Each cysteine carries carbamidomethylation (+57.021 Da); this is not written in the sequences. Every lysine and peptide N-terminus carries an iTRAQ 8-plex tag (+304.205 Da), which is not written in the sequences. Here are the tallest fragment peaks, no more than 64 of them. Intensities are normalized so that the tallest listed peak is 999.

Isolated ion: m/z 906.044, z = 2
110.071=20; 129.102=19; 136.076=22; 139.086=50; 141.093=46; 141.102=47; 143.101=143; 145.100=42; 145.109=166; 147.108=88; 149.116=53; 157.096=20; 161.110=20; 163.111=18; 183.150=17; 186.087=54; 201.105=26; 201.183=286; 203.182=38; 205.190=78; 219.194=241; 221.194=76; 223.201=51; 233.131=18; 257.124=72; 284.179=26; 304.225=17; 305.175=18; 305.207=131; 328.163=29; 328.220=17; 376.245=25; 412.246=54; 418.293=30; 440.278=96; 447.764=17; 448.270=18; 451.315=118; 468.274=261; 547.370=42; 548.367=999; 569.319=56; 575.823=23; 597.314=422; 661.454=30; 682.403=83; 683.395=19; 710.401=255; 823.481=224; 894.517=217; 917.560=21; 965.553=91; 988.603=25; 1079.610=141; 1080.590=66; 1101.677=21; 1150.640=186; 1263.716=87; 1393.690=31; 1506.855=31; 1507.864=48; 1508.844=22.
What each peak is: 548.367 is y2 | 597.314 is b2 | 468.274 is b1 | 710.401 is b3 | 823.481 is b4 | 894.517 is b5 | 1150.640 is b8 | 451.315 is y1 | 440.278 is a1 | 965.553 is b6 | 1263.716 is b9 | 682.403 is a3 | 257.124 is int(AAN) | 569.319 is a2 | 186.087 is int(AN) | 661.454 is y3 | 988.603 is y7 | 136.076 is Y immonium | 1101.677 is y8 | 917.560 is y6
First choice: YEILAANAIPK, probability 99%
Bond coverage: 9 of 10; Measured neutral mass: 1810.073 Da

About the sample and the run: Proteins were subjected to digestion with trypsin. These spectra were measured on Q Exactive.